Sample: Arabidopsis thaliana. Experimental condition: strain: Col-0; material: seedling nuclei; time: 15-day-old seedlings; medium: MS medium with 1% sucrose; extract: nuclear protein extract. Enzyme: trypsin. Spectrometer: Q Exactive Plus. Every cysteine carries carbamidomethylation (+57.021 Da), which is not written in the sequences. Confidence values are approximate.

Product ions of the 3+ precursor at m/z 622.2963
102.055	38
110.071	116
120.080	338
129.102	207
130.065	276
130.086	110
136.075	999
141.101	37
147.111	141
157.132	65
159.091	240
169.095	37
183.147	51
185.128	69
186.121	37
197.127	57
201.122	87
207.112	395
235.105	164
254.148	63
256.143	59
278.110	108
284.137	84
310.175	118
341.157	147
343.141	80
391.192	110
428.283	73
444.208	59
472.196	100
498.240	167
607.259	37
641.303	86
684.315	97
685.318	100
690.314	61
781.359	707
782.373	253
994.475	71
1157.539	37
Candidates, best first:
#1 AYSSWLYNVPWGMYK - almost certain, 99%
Formula: C91H121N19O22S
Monoisotopic mass: 1863.8654 Da
Bond coverage: 8 of 14
Order not shown by the fragments: A1-Y2, S3-L6, N8-V9, G12-M13
Assigned peaks:
- 147.111: y1
- 310.175: y2
- 498.240: y4
- 684.315: y5
- 781.359: y6
- 391.192: y6++
- 994.475: y8
- 1157.539: y9
- 235.105: b2
- 129.102: y1-H2O
- 130.086: y1-NH3
- 690.314: b6-H2O
- 207.112: a2
- 197.127: VP internal
- 256.143: PW-CO internal
- 278.110: YN internal
- 284.137: PW internal
- 341.157: PWG internal
- 472.196: PWGM internal
- 136.075: immonium Y
- 159.091: immonium W